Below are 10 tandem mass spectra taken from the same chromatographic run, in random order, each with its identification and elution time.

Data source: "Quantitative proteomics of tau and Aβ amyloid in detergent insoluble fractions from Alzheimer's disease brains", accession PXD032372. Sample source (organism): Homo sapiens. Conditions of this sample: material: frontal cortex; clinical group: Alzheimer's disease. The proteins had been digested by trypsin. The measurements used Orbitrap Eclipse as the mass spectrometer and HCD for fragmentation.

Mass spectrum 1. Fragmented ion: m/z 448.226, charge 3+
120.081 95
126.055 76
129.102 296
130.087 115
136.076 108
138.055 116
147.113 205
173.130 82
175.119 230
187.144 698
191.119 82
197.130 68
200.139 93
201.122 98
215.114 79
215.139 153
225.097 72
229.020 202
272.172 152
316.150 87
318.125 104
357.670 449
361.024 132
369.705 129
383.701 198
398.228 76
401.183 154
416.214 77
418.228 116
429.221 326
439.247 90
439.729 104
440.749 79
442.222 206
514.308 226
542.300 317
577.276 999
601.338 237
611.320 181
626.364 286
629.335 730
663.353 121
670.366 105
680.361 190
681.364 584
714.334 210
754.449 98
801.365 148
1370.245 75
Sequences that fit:
1. RNTGLSHELC(+57.02)R, almost certain
Labelled peaks:
y1: 175.119
y4: 577.276
y5: 714.334
y5++: 357.670
y6: 801.365
y6++: 401.183
b4: 429.221
b4++: 215.114
b5: 542.300
b6: 629.335
b7++: 383.701
y2-NH3: 318.125
b6-H2O: 611.320
a5: 514.308
a6: 601.338
prec-H2O+++: 442.222
internal-LS: 201.122
internal-SH: 225.097
RT (min): 21.9

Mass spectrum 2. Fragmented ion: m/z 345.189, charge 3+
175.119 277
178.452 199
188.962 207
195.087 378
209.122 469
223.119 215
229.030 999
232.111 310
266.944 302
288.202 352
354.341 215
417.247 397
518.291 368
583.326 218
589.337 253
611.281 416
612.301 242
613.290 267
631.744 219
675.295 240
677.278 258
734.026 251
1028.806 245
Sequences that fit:
1. GHIHATEIR, almost certain
Labelled peaks:
y1: 175.119
y2: 288.202
y3: 417.247
y4: 518.291
y5: 589.337
b2: 195.087
b4++: 223.119
RT (min): 19.4

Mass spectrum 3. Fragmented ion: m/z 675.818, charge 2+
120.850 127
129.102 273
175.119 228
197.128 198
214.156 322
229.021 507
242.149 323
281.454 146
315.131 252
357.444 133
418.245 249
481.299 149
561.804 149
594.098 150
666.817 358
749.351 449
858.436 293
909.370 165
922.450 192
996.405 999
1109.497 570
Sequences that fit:
1. QLISC(+57.02)SEDGSVR, almost certain
Labelled peaks:
y1: 175.119
y4: 418.245
y7: 749.351
y8: 909.370
y9: 996.405
y10: 1109.497
b2: 242.149
a2: 214.156
prec-H2O++: 666.817
RT (min): 39.3

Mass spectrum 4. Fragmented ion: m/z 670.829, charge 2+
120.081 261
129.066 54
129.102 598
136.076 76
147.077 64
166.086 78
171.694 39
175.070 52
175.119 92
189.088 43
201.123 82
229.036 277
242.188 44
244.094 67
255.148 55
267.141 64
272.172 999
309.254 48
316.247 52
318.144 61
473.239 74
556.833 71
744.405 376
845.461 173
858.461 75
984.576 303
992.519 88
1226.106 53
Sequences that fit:
1. SSSSFTPFIDPR, almost certain
Labelled peaks:
y1: 175.119
y2: 272.172
y6: 744.405
y8: 992.519
b2: 175.070
y2-NH3: 255.148
b3-H2O: 244.094
a2: 147.077
internal-PFID: 473.239
imm F: 120.081
RT (min): 74.8

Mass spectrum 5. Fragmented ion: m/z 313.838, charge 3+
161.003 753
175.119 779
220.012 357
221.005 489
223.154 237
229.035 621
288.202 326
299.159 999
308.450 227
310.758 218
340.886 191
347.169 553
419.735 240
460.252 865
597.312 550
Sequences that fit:
1. TGAIHIGDR, almost certain
Labelled peaks:
y1: 175.119
y3: 347.169
y4: 460.252
y5: 597.312
y5++: 299.159
y8++: 419.735
RT (min): 25.2

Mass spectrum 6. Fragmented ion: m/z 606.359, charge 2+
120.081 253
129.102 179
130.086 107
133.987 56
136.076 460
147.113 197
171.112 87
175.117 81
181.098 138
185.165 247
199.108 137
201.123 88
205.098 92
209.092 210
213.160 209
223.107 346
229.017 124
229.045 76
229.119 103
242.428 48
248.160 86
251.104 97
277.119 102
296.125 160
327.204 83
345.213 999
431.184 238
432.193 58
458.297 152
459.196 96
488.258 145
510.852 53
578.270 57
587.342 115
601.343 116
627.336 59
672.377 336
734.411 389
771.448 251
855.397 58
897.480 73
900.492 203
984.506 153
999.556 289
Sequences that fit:
1. LVVEVALGNAAR, almost certain
Labelled peaks:
y1: 175.117
y5: 488.258
y6: 601.343
y7: 672.377
y8: 771.448
y9: 900.492
y10: 999.556
b2: 213.160
a2: 185.165
RT (min): 69.1

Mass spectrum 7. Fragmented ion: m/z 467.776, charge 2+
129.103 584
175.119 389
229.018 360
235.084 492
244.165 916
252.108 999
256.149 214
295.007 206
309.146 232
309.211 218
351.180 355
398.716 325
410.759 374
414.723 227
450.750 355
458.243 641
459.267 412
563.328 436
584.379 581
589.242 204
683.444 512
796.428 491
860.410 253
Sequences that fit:
1. NHVLVQPK, almost certain
Labelled peaks:
y2: 244.165
y5: 584.379
y6: 683.444
y7++: 410.759
b2: 252.108
b3: 351.180
b5: 563.328
y1-H2O: 129.103
b2-NH3: 235.084
prec-NH3++: 459.267
RT (min): 21.4

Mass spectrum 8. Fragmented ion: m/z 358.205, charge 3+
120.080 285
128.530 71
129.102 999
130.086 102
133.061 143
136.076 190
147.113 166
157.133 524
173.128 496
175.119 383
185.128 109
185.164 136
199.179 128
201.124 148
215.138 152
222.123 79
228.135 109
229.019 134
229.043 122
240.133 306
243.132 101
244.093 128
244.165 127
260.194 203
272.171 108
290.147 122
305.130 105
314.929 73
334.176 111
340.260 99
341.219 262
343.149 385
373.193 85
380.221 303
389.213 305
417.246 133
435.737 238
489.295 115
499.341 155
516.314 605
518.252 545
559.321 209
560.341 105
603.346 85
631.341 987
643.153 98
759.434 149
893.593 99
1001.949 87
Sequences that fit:
1. ALEKLEVDR, almost certain
Labelled peaks:
y1: 175.119
y2: 290.147
y3: 389.213
y4: 518.252
y5: 631.341
y6: 759.434
y6++: 380.221
b2: 185.128
y7-H2O++: 435.737
a2: 157.133
RT (min): 34.0

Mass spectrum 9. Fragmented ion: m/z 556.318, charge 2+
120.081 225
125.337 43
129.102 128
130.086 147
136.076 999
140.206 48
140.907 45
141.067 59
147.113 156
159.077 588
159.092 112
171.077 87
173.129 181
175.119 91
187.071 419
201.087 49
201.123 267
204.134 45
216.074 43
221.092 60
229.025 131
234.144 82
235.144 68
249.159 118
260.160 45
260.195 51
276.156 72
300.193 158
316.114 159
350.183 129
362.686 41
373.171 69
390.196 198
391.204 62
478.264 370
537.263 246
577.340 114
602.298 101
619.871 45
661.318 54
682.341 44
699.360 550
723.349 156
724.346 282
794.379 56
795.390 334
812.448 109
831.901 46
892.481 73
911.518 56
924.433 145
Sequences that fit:
1. SLVLPPAC(+57.02)VR, almost certain
Labelled peaks:
y1: 175.119
y5: 602.298
y6: 699.360
y6++: 350.183
y7: 812.448
y8: 911.518
b2: 201.123
b3: 300.193
y6-NH3: 682.341
a2: 173.129
RT (min): 62.8

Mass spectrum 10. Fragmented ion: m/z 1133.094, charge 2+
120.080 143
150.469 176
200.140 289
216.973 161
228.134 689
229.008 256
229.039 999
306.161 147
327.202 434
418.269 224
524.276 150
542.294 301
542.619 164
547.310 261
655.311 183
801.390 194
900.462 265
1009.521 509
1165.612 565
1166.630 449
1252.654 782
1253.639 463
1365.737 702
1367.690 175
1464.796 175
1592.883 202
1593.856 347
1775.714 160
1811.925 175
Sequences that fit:
1. NLVQSMQVLSGVFTDVEASLK, almost certain
Labelled peaks:
y4: 418.269
y5: 547.310
y9: 1009.521
y11: 1165.612
y12: 1252.654
y13: 1365.737
y14: 1464.796
y15: 1592.883
b2: 228.134
b3: 327.202
b5: 542.294
b7: 801.390
b8: 900.462
b5-H2O: 524.276
b6-H2O: 655.311
a2: 200.140
imm F: 120.080
RT (min): 109.0